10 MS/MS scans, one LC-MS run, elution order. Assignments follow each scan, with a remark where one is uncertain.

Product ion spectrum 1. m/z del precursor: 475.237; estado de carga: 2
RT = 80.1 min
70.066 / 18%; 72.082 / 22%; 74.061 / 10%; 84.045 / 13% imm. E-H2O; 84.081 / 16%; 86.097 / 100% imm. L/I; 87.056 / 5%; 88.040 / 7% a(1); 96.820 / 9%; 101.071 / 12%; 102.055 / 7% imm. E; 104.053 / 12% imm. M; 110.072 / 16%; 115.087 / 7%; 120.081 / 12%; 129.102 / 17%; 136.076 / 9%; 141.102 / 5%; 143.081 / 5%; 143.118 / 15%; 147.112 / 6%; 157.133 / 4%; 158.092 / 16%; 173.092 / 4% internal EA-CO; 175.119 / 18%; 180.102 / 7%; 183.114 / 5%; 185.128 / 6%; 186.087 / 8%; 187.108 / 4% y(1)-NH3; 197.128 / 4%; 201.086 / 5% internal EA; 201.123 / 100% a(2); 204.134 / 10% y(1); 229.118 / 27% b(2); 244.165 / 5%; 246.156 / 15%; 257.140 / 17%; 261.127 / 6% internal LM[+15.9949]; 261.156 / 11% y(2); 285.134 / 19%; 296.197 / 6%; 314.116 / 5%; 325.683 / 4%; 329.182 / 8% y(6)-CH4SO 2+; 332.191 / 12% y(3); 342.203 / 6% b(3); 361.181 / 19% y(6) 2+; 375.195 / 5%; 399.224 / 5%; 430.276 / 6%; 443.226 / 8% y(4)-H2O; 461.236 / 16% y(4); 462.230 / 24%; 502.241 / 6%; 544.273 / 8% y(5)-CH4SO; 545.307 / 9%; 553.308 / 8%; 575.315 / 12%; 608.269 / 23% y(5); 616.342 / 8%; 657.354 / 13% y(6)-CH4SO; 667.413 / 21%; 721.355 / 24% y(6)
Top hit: DILM[+15.9949]EAGK[+57.0215] (40%); or DILM[+15.9949]E[+57.0215]AGK (15%)
The site of the modification is ambiguous.

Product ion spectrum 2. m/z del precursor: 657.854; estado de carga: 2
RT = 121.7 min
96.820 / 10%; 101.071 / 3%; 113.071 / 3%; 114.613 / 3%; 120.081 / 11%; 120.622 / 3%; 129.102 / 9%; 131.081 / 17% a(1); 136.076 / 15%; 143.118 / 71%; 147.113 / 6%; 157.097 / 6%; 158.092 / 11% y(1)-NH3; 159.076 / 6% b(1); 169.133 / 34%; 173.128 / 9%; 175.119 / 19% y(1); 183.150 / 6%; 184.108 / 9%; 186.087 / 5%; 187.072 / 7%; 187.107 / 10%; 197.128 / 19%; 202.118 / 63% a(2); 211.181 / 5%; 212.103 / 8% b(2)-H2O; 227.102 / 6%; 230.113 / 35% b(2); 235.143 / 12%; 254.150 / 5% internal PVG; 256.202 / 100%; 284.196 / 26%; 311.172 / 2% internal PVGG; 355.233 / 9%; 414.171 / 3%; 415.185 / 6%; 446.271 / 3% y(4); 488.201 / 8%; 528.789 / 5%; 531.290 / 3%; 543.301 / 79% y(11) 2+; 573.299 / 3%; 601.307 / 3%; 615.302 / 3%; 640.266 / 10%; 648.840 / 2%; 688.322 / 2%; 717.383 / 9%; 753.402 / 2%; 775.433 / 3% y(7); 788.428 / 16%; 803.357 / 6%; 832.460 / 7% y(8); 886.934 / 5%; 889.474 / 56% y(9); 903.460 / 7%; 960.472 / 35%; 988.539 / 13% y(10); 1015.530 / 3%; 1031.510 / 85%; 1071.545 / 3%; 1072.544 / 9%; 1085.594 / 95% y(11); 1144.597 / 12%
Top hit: [+57.0215]-TAPVGGSELASLR (80%)

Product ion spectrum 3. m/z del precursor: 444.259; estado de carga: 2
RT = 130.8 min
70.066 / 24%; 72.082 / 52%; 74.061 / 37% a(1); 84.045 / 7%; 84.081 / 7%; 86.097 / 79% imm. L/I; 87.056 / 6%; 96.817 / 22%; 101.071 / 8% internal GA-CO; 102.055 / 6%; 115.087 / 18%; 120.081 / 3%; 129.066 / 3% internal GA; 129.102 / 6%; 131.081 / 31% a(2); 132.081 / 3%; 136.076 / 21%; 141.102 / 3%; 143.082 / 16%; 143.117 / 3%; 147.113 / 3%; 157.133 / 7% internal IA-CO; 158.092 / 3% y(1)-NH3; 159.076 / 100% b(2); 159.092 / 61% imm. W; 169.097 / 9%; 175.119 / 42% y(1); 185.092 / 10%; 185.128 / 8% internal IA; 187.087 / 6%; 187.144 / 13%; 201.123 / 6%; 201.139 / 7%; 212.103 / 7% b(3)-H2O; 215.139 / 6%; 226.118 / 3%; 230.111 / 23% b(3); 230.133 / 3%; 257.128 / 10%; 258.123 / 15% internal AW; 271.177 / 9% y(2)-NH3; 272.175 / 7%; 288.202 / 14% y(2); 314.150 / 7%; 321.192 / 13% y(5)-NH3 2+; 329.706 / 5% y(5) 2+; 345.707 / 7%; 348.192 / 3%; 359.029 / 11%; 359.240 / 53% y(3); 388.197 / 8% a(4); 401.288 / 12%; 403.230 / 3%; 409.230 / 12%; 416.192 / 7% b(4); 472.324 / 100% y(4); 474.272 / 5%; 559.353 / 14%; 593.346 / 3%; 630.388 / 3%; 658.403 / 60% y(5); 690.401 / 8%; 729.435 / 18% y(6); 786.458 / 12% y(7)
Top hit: TGAWIALR (99%)
PTMs: none
Calculated monoisotopic mass: 886.5025 Da
Explained intensity: 66%
Bonds covered: 7 of 7

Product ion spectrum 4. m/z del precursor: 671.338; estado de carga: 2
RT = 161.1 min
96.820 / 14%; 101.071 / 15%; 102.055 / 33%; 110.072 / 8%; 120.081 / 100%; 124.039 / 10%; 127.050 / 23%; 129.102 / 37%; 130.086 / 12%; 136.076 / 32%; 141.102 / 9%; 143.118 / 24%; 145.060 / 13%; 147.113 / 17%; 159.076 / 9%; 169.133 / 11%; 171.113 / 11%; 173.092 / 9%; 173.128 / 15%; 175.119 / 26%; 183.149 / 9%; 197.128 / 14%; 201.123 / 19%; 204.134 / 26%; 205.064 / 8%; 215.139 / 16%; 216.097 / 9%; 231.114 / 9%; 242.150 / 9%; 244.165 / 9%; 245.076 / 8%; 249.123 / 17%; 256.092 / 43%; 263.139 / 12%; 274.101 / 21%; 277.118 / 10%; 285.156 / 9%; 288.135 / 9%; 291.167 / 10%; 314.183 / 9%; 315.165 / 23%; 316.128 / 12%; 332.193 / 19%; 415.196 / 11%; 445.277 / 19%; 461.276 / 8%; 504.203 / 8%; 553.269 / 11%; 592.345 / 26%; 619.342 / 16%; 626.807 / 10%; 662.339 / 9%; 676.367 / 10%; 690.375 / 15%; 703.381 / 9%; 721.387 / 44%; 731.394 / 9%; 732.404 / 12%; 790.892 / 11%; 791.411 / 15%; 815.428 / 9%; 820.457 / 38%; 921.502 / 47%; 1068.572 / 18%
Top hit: unknown

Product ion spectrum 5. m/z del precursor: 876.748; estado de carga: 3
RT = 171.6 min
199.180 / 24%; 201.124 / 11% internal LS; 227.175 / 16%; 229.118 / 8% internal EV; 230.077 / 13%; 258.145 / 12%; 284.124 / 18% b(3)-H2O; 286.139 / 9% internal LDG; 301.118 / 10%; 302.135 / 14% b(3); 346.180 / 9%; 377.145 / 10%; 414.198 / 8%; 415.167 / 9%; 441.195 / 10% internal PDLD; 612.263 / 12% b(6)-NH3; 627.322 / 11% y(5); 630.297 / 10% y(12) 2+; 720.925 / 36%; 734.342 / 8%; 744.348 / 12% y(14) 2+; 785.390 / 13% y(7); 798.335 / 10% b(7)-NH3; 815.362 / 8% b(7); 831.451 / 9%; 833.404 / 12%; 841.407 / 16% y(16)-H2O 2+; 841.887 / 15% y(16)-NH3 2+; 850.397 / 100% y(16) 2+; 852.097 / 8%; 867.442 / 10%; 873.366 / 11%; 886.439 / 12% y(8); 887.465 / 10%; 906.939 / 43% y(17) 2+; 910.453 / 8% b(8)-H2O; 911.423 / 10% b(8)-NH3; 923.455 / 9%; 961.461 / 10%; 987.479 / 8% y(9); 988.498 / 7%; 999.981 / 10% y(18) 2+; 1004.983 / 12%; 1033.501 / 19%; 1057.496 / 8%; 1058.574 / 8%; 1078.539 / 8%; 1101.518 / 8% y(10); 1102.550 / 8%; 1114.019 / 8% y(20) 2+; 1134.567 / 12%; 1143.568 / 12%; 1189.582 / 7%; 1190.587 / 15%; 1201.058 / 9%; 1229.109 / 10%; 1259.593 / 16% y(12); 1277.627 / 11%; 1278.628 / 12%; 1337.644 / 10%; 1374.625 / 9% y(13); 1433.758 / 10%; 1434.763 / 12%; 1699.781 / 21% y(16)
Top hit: ATEVNNWLPDLDGTNTTSAHDLSR with an M+1 precursor (99%)
PTMs: none
Calculated monoisotopic mass: 2626.2259 Da
Explained intensity: 51%
Bonds covered: 13 of 23

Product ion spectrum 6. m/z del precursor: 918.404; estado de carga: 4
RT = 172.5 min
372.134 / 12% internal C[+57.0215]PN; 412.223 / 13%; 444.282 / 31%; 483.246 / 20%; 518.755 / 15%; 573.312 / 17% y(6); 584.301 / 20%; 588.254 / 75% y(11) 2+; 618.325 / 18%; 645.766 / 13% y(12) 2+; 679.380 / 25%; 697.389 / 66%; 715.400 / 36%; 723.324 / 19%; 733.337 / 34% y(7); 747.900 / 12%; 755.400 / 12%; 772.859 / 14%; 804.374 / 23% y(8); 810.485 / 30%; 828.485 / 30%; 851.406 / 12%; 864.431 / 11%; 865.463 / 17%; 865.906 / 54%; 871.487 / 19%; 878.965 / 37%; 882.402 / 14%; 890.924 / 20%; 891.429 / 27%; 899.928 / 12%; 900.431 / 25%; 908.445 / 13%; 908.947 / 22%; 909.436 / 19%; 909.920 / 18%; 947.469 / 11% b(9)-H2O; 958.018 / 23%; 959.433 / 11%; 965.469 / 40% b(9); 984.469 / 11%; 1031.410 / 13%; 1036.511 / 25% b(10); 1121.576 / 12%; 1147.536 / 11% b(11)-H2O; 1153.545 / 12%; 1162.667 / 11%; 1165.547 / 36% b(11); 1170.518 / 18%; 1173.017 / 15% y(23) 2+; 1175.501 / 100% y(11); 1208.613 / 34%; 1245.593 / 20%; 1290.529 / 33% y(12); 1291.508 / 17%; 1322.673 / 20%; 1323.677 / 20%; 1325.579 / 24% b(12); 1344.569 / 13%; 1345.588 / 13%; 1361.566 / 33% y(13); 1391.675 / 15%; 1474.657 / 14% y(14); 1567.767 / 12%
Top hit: TPFGSFTQVAEC[+57.0215]PNC[+57.0215]GGTGQVIADPC[+57.0215]NAC[+57.0215]GGQGVR with an M+1 precursor (90%)
PTMs: carbamidomethylation on C12, carbamidomethylation on C15, carbamidomethylation on C26 and carbamidomethylation on C29
Calculated monoisotopic mass: 3668.5865 Da
Explained intensity: 35%
Bonds covered: 11 of 34

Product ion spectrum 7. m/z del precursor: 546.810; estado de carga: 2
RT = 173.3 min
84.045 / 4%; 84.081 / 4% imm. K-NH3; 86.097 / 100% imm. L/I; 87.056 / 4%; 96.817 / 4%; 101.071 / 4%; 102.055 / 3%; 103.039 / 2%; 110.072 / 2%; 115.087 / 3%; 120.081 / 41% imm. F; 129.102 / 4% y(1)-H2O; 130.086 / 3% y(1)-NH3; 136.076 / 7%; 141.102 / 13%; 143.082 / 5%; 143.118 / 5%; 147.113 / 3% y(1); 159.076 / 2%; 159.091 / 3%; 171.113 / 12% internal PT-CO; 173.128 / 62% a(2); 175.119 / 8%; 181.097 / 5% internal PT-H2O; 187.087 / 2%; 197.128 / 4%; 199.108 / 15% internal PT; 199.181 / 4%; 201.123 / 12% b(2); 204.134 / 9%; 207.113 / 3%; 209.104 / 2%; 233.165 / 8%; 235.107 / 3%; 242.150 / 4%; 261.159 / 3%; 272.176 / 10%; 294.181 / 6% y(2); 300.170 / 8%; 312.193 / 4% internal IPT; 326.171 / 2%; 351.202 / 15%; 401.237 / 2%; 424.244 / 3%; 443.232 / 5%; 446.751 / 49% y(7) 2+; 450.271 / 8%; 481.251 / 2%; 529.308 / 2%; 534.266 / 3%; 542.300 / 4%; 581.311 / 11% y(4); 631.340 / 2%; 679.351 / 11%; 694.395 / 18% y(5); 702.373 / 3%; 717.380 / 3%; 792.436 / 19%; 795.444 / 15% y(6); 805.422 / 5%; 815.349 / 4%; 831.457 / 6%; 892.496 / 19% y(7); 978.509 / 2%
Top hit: SIPTLM[+57.0215]VFK (25%)

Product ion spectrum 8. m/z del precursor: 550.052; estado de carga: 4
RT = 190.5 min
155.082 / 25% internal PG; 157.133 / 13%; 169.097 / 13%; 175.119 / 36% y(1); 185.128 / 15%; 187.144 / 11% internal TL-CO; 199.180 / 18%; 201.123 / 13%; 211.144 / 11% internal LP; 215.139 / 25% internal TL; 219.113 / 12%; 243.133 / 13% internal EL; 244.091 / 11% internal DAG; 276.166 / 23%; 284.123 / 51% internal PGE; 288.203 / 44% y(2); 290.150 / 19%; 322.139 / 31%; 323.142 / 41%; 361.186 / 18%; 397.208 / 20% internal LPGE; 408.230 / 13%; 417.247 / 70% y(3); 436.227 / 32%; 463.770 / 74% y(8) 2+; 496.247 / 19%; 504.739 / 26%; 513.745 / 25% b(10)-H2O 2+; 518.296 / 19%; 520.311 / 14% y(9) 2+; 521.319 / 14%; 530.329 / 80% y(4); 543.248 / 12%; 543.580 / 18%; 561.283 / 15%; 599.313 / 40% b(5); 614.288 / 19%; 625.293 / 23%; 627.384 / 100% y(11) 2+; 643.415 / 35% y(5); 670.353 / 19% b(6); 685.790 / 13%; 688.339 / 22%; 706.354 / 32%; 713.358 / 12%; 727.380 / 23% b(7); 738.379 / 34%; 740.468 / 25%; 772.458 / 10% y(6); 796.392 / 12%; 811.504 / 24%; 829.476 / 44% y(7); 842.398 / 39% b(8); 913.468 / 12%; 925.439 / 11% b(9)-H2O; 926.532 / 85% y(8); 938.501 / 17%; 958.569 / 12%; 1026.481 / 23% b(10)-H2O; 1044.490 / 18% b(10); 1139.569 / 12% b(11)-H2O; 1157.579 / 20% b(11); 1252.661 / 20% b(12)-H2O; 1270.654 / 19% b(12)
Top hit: VRVEDAGDTTLLPGELIELR with an M+1 precursor (99%)
PTMs: none
Calculated monoisotopic mass: 2195.1798 Da
Explained intensity: 62%
Bonds covered: 15 of 19

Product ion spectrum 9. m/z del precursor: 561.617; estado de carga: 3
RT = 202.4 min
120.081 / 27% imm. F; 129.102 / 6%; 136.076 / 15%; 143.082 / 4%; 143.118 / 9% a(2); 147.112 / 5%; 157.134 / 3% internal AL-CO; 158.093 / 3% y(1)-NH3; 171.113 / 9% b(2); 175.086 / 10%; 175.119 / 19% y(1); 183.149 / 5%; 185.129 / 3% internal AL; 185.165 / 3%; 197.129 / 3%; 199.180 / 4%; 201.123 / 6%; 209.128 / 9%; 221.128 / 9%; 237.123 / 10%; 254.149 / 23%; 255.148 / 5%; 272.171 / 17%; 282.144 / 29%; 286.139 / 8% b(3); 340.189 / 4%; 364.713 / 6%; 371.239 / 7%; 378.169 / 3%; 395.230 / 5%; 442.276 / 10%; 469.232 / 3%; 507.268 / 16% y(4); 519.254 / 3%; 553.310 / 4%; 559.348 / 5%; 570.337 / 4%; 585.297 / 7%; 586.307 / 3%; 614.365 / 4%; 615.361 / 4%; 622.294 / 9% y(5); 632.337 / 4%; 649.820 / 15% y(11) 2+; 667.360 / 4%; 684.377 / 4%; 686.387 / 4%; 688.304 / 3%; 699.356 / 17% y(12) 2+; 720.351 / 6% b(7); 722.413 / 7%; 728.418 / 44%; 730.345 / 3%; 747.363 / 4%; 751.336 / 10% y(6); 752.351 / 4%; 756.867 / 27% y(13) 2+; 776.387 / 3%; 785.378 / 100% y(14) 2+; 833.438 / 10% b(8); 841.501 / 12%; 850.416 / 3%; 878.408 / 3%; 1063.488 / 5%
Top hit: IGDVEALLVEDGFQR plus a sodium ion in place of a proton (+21.982 Da), site not determined (90%)

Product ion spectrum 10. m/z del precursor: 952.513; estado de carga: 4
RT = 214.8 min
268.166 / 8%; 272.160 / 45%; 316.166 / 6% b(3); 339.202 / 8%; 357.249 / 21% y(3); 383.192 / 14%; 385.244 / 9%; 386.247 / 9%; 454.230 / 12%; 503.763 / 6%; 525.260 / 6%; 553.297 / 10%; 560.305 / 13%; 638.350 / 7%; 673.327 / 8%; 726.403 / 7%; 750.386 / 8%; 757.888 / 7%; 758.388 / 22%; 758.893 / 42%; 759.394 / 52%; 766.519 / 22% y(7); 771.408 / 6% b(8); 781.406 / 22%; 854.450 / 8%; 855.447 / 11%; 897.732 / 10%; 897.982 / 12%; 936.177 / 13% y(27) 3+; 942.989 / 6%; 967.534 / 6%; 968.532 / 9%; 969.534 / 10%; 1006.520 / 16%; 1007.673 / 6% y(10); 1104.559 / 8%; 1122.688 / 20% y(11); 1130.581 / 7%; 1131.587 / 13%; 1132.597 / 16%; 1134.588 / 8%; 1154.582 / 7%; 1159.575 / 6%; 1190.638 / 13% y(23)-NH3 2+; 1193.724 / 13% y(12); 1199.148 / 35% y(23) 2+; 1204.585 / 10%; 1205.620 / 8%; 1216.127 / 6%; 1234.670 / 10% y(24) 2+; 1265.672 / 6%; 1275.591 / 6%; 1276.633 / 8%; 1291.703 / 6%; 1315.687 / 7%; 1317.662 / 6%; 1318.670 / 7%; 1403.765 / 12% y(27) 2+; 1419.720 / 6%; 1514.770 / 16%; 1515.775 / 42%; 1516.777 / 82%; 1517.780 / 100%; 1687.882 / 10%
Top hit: AFPVADAVLDPQLAPASKPEFGDFQAN[+0.9840]GALPLAKPLK with an M+2 precursor (45%)

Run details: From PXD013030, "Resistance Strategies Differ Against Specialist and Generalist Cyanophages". Sample details: organism: Synechococcus; treatment: uninfected. The digest was prepared with trypsin. Instrument: Q Exactive; fragmentation: HCD.